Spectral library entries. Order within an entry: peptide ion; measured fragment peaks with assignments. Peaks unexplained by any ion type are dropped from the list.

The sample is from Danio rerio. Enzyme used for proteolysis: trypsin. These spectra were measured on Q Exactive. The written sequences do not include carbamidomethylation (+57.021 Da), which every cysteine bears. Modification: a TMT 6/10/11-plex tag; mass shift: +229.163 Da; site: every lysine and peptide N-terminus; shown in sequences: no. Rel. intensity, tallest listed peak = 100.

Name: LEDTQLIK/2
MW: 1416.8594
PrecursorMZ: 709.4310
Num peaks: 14
230.170 100 tag ion
315.260 10 a1
343.254 14 b1
376.276 43 y1
472.298 4 b2
489.359 14 y2
587.324 29 b3
602.445 8 y3
688.374 5 b4
788.435 7 a5
816.430 19 b5
831.548 9 y5
929.514 12 b6
1042.595 6 b7
Estimated confidence: confident, 99%